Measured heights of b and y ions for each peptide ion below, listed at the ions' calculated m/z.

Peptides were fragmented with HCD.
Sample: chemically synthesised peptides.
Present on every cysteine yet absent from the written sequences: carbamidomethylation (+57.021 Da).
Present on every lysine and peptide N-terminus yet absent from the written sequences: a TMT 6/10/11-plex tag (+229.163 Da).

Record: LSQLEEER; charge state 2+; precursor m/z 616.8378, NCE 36
175.12: 0.74 (y1)
304.16: 1.00 (y2)
343.25: 0.31 (b1)
430.29: 0.15 (b2)
433.20: 0.29 (y3)
558.34: 0.49 (b3)
562.25: 0.06 (y4)
671.43: 0.45 (b4)
675.33: 0.07 (y5)
800.47: 0.64 (b5)
803.39: 0.08 (y6)
890.42: 0.52 (y7)
929.51: 0.62 (b6)
1058.56: 0.33 (b7)

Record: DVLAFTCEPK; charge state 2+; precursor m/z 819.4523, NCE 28
345.20: 0.35 (b1)
376.28: 0.04 (y1)
444.27: 0.35 (b2)
473.33: 1.00 (y2)
557.35: 0.39 (b3)
602.37: 0.09 (y3)
628.39: 0.39 (b4)
762.40: 0.13 (y4)
775.46: 0.22 (b5)
863.45: 0.17 (y5)
876.50: 0.09 (b6)
1010.52: 0.17 (y6)
1081.55: 0.13 (y7)
1165.58: 0.17 (b8)
1194.64: 0.09 (y8)

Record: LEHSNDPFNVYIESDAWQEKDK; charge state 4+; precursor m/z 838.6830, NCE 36
305.18: 0.02 (b3(2+))
343.25: 0.05 (b1)
376.28: 0.48 (y1)
405.72: 0.05 (b5(2+))
424.78: 0.05 (y3(2+))
431.25: 0.08 (y6(3+))
463.23: 1.00 (b6(2+))
472.30: 0.20 (b2)
491.30: 0.08 (y2)
511.76: 0.22 (b7(2+))
553.33: 0.08 (y5(2+))
585.29: 0.22 (b8(2+))
609.36: 0.18 (b3)
642.31: 0.62 (b9(2+))
646.37: 0.15 (y6(2+))
681.89: 0.40 (y7(2+))
691.85: 0.30 (b10(2+))
696.39: 0.08 (b4)
739.41: 0.12 (y8(2+))
782.92: 0.38 (y9(2+))
810.43: 0.18 (b5)
829.92: 0.05 (b12(2+))
847.44: 0.55 (y10(2+))
903.99: 0.50 (y11(2+))
925.46: 0.88 (b6)
977.60: 0.10 (y4)
985.52: 0.67 (y12(2+))
1035.05: 0.12 (y13(2+))
1092.07: 0.10 (y14(2+))
1105.66: 0.10 (y5)
1165.61: 0.05 (y15(2+))
1169.58: 0.05 (b8)
1283.62: 0.05 (b9)
1291.74: 0.05 (y6)
1362.78: 0.05 (y7)

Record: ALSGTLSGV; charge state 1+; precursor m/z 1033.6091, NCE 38
175.11: 0.01 (y2)
262.14: 0.03 (y3)
301.21: 1.00 (b1)
414.29: 0.57 (b2)
501.32: 0.38 (b3)
558.34: 0.41 (b4)
659.39: 0.62 (b5)
772.48: 0.20 (b6)
859.51: 0.13 (b7)
916.53: 0.06 (b8)

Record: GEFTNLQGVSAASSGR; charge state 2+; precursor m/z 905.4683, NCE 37
175.12: 0.34 (y1)
232.14: 0.10 (y2)
287.19: 0.28 (b1)
319.17: 0.12 (y3)
406.20: 0.15 (y4)
416.23: 0.83 (b2)
477.24: 0.17 (y5)
548.28: 0.15 (y6)
563.30: 0.45 (b3)
635.31: 0.31 (y7)
664.35: 0.38 (b4)
734.38: 0.16 (y8)
762.38: 0.02 (y15(2+))
778.39: 1.00 (b5)
791.40: 0.46 (y9)
919.46: 0.35 (y10)
1019.54: 0.34 (b7)
1032.54: 0.27 (y11)
1076.56: 0.37 (b8)
1146.59: 0.28 (y12)
1175.63: 0.17 (b9)
1247.63: 0.28 (y13)
1262.66: 0.08 (b10)
1333.69: 0.05 (b11)
1394.70: 0.27 (y14)
1404.73: 0.05 (b12)
1491.76: 0.01 (b13)
1523.74: 0.08 (y15)

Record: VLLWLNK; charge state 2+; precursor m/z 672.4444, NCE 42
329.24: 1.00 (b1)
376.28: 0.32 (y1)
442.32: 0.90 (b2)
490.32: 0.43 (y2)
555.41: 0.68 (b3)
603.40: 0.35 (y3)
741.49: 0.17 (b4)
789.48: 0.26 (y4)
854.57: 0.07 (b5)
902.57: 0.11 (y5)
968.61: 0.02 (b6)
1015.65: 0.08 (y6)

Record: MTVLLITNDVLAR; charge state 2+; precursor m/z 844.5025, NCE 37
175.12: 0.61 (y1)
246.16: 0.08 (y2)
359.24: 0.09 (y3)
361.21: 0.55 (b1)
458.31: 1.00 (y4)
462.26: 0.59 (b2)
561.33: 0.60 (b3)
573.34: 0.06 (y5)
674.41: 0.76 (b4)
687.38: 0.07 (y6)
787.49: 0.76 (b5)
788.43: 0.19 (y7)
900.58: 0.36 (b6)
901.51: 0.29 (y8)
1001.63: 0.07 (b7)
1014.59: 0.34 (y9)
1115.67: 0.02 (b8)
1127.68: 0.36 (y10)
1226.75: 0.17 (y11)
1230.70: 0.22 (b9)
1327.79: 0.32 (y12)
1329.76: 0.05 (b10)
1442.85: 0.02 (b11)
1513.89: 0.05 (b12)

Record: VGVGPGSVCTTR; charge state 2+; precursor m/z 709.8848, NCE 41
175.12: 0.63 (y1)
276.17: 0.16 (y2)
329.24: 0.61 (b1)
377.21: 0.14 (y3)
386.26: 1.00 (b2)
439.21: 0.02 (y8(2+))
485.33: 0.58 (b3)
537.24: 0.11 (y4)
542.35: 0.60 (b4)
636.31: 0.07 (y5)
639.40: 0.02 (b5)
696.42: 0.21 (b6)
723.35: 0.06 (y6)
780.37: 0.07 (y7)
783.46: 0.44 (b7)
877.42: 0.21 (y8)
882.52: 0.15 (b8)
934.44: 0.39 (y9)
1033.51: 0.09 (y10)
1042.56: 0.05 (b9)
1090.53: 0.48 (y11)
1143.60: 0.01 (b10)

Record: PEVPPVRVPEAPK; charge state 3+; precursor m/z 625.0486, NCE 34
237.17: 0.04 (y2(2+))
376.28: 0.33 (y1)
385.73: 0.19 (y5(2+))
456.27: 0.64 (b2)
473.33: 0.57 (y2)
502.81: 0.66 (b7(2+))
513.32: 0.04 (y7(2+))
544.37: 0.38 (y3)
552.34: 0.21 (b8(2+))
555.33: 0.80 (b3)
611.38: 0.08 (y9(2+))
652.39: 0.08 (b4)
659.91: 1.00 (y10(2+))
665.39: 0.37 (b10(2+))
673.41: 0.10 (y4)
700.91: 0.04 (b11(2+))
709.44: 0.49 (y11(2+))
749.44: 0.06 (b5)
770.46: 0.59 (y5)
773.96: 0.11 (y12(2+))
848.51: 0.07 (b6)
869.53: 0.12 (y6)
1318.80: 0.06 (y10)

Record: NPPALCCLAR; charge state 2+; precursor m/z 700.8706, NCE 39
175.12: 0.34 (y1)
246.16: 0.05 (y2)
344.21: 1.00 (b1)
359.24: 0.05 (y3)
441.27: 0.08 (b2)
480.74: 0.11 (y8(2+))
519.27: 0.05 (y4)
529.27: 0.17 (y9(2+))
609.36: 0.19 (b4)
679.30: 0.07 (y5)
722.44: 0.13 (b5)
792.39: 0.08 (y6)
863.42: 0.09 (y7)
882.47: 0.06 (b6)
960.48: 0.26 (y8)
1042.50: 0.04 (b7)
1057.53: 0.74 (y9)
1155.59: 0.04 (b8)
1226.62: 0.04 (b9)

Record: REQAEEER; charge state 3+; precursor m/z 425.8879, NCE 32
175.12: 0.90 (y1)
193.64: 0.13 (b1(2+))
258.16: 0.11 (b2(2+))
304.16: 0.87 (y2)
357.71: 0.11 (b4(2+))
422.23: 0.46 (b5(2+))
433.20: 0.43 (y3)
486.75: 1.00 (b6(2+))
515.31: 0.28 (b2)
551.27: 0.64 (b7(2+))
562.25: 0.37 (y4)
633.28: 0.23 (y5)

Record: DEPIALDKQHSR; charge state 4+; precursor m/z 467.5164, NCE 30
175.12: 0.04 (y1)
262.15: 0.02 (y2)
295.51: 0.02 (y5(3+))
333.86: 0.02 (y6(3+))
345.20: 0.08 (b1)
371.55: 0.06 (y7(3+))
395.23: 0.08 (y8(3+))
399.21: 0.03 (y3)
442.77: 0.16 (y5(2+))
465.28: 0.03 (y10(3+))
474.24: 0.61 (b2)
500.28: 0.25 (y6(2+))
527.27: 0.03 (y4)
556.82: 0.39 (y7(2+))
571.29: 0.25 (b3)
592.34: 1.00 (y8(2+))
648.88: 0.07 (y9(2+))
684.38: 0.09 (b4)
755.41: 0.06 (b5)

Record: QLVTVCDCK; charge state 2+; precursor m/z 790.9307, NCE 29
358.23: 0.51 (b1)
376.28: 0.10 (y1)
471.31: 0.47 (b2)
536.31: 1.00 (y2)
570.38: 0.72 (b3)
651.33: 0.12 (y3)
671.43: 0.28 (b4)
770.50: 0.28 (b5)
811.36: 0.43 (y4)
910.43: 0.18 (y5)
930.53: 0.05 (b6)
1011.48: 0.83 (y6)
1045.55: 0.73 (b7)
1110.55: 0.48 (y7)
1205.59: 0.05 (b8)
1223.63: 0.65 (y8)